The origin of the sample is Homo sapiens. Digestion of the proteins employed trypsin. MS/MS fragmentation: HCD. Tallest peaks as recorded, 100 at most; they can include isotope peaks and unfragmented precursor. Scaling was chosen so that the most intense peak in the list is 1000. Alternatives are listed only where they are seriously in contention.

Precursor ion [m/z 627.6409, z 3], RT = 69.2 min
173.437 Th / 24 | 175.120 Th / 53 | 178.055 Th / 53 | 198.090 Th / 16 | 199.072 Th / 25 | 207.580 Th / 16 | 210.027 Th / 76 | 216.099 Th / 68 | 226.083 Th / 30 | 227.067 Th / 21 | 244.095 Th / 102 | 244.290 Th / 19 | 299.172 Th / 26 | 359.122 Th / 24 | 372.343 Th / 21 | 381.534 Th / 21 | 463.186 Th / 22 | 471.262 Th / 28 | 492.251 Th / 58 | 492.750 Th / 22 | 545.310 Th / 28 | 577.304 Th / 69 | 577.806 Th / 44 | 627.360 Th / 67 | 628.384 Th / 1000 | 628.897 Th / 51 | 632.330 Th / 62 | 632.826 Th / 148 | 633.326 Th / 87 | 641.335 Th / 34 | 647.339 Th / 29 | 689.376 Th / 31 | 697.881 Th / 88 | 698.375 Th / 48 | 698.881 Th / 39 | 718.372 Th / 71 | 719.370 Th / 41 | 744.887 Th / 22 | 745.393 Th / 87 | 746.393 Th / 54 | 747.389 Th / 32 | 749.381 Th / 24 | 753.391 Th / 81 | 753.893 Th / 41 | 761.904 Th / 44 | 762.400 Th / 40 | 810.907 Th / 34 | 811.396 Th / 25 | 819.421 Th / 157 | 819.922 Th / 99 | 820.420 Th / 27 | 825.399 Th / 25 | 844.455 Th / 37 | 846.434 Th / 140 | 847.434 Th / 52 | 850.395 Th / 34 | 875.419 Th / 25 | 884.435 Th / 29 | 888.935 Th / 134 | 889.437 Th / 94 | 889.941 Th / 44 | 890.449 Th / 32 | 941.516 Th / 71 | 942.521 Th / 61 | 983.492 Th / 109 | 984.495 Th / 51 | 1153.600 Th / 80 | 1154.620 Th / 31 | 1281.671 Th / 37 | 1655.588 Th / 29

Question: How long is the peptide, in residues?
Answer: Peptide length = 16 residues.

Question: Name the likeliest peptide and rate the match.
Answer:
* NEDQIQGLHQAC(cam)QLAR: 99%

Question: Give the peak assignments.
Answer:
175.120 y1+
647.339 y5+
718.372 y6+
846.434 y7+
983.492 y8+
492.251 y8++
1153.600 y10+
577.304 y10++
1281.671 y11+
641.335 y11++
697.881 y12++
761.904 y13++
819.421 y14++
244.095 b2+
359.122 b3+
632.826 y11-NH3++
753.391 y13-NH3++
810.907 y14-NH3++
875.419 y15-NH3++
226.083 b2-H2O+
227.067 b2-NH3+
216.099 a2+
299.172 internal-IQG
492.750 y8++ isotope
577.806 y10++ isotope
633.326 y11-NH3++ isotope
719.370 y6+ isotope
753.893 y13-NH3++ isotope
762.400 y13++ isotope
819.922 y14++ isotope
820.420 y14++ 2nd isotope
847.434 y7+ isotope
984.495 y8+ isotope

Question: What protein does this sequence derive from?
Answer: Methionine aminopeptidase 1D, mitochondrial (METAP1D, Q6UB28), residues 90 to 105.

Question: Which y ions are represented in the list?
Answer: y1, y5, y6, y7, y8, y10, y11, y12, y13 and y14.

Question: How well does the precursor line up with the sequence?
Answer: Error +2.6 ppm vs. calculated m/z 627.6392.

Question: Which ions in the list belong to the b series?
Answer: b2 and b3.